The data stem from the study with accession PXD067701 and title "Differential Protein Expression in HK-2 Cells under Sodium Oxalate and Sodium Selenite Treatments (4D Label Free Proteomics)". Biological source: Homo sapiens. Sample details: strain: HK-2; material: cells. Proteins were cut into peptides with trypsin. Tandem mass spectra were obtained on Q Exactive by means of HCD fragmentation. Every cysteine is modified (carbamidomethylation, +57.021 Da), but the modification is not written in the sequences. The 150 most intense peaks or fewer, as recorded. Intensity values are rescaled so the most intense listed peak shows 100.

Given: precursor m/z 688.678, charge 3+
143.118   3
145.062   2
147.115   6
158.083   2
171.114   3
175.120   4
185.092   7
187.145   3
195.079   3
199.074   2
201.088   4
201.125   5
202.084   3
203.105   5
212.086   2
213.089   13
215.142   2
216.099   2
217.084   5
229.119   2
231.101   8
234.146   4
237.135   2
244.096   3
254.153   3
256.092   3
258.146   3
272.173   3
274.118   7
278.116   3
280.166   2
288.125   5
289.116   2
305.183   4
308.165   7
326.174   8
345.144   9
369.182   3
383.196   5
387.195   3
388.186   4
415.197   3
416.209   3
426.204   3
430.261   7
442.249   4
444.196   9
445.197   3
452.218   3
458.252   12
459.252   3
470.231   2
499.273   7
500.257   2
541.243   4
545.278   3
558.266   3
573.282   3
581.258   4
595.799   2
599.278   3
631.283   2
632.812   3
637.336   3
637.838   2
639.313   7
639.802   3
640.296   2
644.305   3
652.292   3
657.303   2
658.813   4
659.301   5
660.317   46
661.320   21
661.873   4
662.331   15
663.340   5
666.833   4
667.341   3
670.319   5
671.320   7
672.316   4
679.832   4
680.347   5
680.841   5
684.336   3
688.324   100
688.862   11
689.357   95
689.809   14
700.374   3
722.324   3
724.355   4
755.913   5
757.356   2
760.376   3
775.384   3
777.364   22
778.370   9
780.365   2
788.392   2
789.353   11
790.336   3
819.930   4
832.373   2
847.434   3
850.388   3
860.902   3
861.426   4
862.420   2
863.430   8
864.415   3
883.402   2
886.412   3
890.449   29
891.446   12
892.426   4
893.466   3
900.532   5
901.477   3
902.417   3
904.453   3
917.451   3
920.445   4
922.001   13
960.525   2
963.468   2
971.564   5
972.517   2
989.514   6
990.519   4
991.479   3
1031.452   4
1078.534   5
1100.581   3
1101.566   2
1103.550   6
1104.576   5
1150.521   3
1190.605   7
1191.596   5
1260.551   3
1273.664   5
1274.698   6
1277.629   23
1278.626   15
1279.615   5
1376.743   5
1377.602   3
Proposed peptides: {"ETLGSEAVSSNVIDYGHASK": "near certain, 99%"}
PTMs: none; Theoretical neutral mass: 2062.9807 Da; Share of listed intensity explained: 29%; Bonds covered: 15 of 19; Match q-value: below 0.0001; Species: Homo sapiens; Neutral mass: 2063.012 Da
Identified fragments: {"147.12": "y1", "234.15": "y2", "305.18": "y3", "442.25": "y4", "499.27": "y5", "662.33": "y6", "777.36": "y7", "890.45": "y8", "989.51": "y9", "1103.55": "y10", "1190.61": "y11", "595.80": "y11(2+)", "1277.63": "y12", "639.31": "y12(2+)", "724.36": "y14(2+)", "860.90": "y17(2+)", "917.45": "y18(2+)", "231.10": "b2", "644.31": "y6-18", "679.83": "y13-18(2+)", "680.35": "y13-17(2+)", "780.37": "y15-17(2+)", "213.09": "b2-18", "326.17": "b3-18", "383.20": "b4-18", "470.23": "b5-18", "599.28": "b6-18", "670.32": "b7-18", "203.11": "a2", "258.15": "internal LGS", "289.12": "internal SSN", "345.14": "internal GSEA", "388.19": "internal VSSN", "663.34": "y6 iso1", "778.37": "y7 iso1", "891.45": "y8 iso1", "990.52": "y9 iso1", "1278.63": "y12 iso1"}